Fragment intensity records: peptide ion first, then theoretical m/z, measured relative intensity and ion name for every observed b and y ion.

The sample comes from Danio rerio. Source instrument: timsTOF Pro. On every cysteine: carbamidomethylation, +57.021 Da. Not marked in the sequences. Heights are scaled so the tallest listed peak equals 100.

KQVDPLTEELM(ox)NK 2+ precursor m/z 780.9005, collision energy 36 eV
261.156 | 51 <y2>;
356.229 | 82 <b3>;
471.256 | 100 <b4>;
521.275 | 52 <y4>;
568.309 | 36 <b5>;
650.318 | 33 <y5>;
681.393 | 74 <b6>;
779.360 | 15 <y6>;
782.441 | 29 <b7>;
880.408 | 29 <y7>;
1040.526 | 34 <b9>;
1090.545 | 58 <y9>;
1153.610 | 26 <b10>;
1205.572 | 55 <y10>

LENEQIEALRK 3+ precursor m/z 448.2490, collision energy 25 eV
243.134 | 13 <b2>;
303.214 | 27 <y2>;
308.692 | 31 <y5(2+)>;
357.177 | 22 <b3>;
365.235 | 29 <y6(2+)>;
416.298 | 18 <y3>;
429.264 | 22 <y7(2+)>;
486.219 | 14 <b4>;
487.335 | 100 <y4>;
493.785 | 17 <y8(2+)>;
550.807 | 22 <y9(2+)>;
598.817 | 14 <b10(2+)>;
614.278 | 3 <b5>;
615.328 | 23 <y10(2+)>;
616.378 | 84 <y5>;
727.362 | 8 <b6>;
729.462 | 40 <y6>;
857.520 | 20 <y7>;
986.563 | 13 <y8>;
1040.526 | 3 <b9>;
1100.606 | 4 <y9>

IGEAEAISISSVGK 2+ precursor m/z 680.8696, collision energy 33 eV
204.134 | 62 <y2>;
300.155 | 50 <b3>;
371.193 | 69 <b4>;
390.235 | 26 <y4>;
477.267 | 15 <y5>;
500.235 | 89 <b5>;
571.272 | 35 <b6>;
590.351 | 14 <y6>;
677.383 | 28 <y7>;
684.356 | 29 <b7>;
790.467 | 51 <y8>;
861.504 | 100 <y9>;
971.504 | 36 <b10>;
990.547 | 28 <y10>;
1061.584 | 44 <y11>;
1190.626 | 47 <y12>;
1247.648 | 54 <y13>

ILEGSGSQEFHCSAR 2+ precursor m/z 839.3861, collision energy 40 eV
227.175 | 43 <b2>;
333.188 | 95 <y3>;
356.218 | 60 <b3>;
493.219 | 95 <y4>;
500.271 | 38 <b5>;
557.293 | 14 <b6>;
630.278 | 83 <y5>;
644.325 | 82 <b7>;
772.384 | 35 <b8>;
777.346 | 100 <y6>;
901.426 | 40 <b9>;
906.389 | 40 <y7>;
1034.447 | 46 <y8>;
1121.479 | 40 <y9>;
1178.501 | 34 <y10>;
1322.554 | 40 <y12>;
1451.597 | 17 <y13>

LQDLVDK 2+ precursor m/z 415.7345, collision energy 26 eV
242.150 | 14 <b2>;
262.140 | 30 <y2>;
357.177 | 73 <b3>;
361.208 | 75 <y3>;
470.261 | 9 <b4>;
474.292 | 22 <y4>;
589.319 | 100 <y5>;
684.356 | 7 <b6>;
717.378 | 53 <y6>

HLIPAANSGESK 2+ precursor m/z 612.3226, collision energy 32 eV
234.145 | 55 <y2>;
251.150 | 100 <b2>;
364.234 | 49 <b3>;
420.209 | 24 <y4>;
507.241 | 23 <y5>;
532.324 | 20 <b5>;
603.361 | 40 <b6>;
621.284 | 26 <y6>;
692.321 | 23 <y7>;
717.404 | 17 <b7>;
763.358 | 23 <y8>;
860.411 | 100 <y9>;
861.458 | 22 <b9>;
973.495 | 22 <y10>;
990.500 | 23 <b10>;
1086.579 | 11 <y11>

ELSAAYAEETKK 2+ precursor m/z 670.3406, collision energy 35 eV
243.134 | 85 <b2>;
275.208 | 16 <y2>;
330.166 | 49 <b3>;
376.255 | 18 <y3>;
401.203 | 42 <b4>;
472.240 | 65 <b5>;
505.298 | 60 <y4>;
634.341 | 98 <y5>;
635.304 | 100 <b6>;
705.378 | 78 <y6>;
835.383 | 18 <b8>;
868.441 | 22 <y7>;
939.478 | 25 <y8>;
1010.515 | 71 <y9>;
1097.547 | 18 <y10>

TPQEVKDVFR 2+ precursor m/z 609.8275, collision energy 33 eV
322.187 | 46 <y2>;
327.166 | 32 <b3>;
421.256 | 100 <y3>;
456.209 | 49 <b4>;
536.283 | 84 <y4>;
555.277 | 40 <b5>;
664.378 | 99 <y5>;
683.372 | 23 <b6>;
763.446 | 96 <y6>;
798.399 | 19 <b7>;
892.489 | 47 <y7>;
897.468 | 9 <b8>;
1020.547 | 4 <y8>;
1044.536 | 11 <b9>;
1117.600 | 15 <y9>

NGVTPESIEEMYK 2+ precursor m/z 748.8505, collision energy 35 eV
271.140 | 100 <b3>;
310.176 | 23 <y2>;
372.188 | 79 <b4>;
441.217 | 25 <y3>;
570.259 | 36 <y4>;
685.315 | 15 <b7>;
699.302 | 26 <y5>;
812.386 | 19 <y6>;
899.418 | 20 <y7>;
927.442 | 17 <b9>;
1125.513 | 54 <y9>;
1226.561 | 19 <y10>;
1325.629 | 7 <y11>;
1382.651 | 31 <y12>

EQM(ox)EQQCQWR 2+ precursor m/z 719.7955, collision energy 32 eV
258.108 | 50 <b2>;
361.198 | 43 <y2>;
405.144 | 38 <b3>;
489.257 | 55 <y3>;
534.186 | 12 <b4>;
649.287 | 71 <y4>;
662.245 | 25 <b5>;
777.346 | 61 <y5>;
790.304 | 12 <b6>;
905.405 | 100 <y6>;
950.334 | 73 <b7>;
1034.447 | 10 <y7>;
1078.393 | 49 <b8>;
1181.483 | 51 <y8>;
1264.472 | 27 <b9>

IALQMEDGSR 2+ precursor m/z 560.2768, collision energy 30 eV
319.172 | 67 <y3>;
426.271 | 29 <b4>;
434.199 | 14 <y4>;
557.312 | 33 <b5>;
563.242 | 51 <y5>;
694.282 | 100 <y6>;
822.341 | 92 <y7>;
935.425 | 42 <y8>;
1006.462 | 43 <y9>

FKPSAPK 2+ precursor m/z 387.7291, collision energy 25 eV
244.166 | 6 <y2>;
276.171 | 25 <b2>;
315.203 | 34 <y3>;
402.235 | 29 <y4>;
499.287 | 100 <y5>;
531.293 | 6 <b5>;
627.382 | 14 <y6>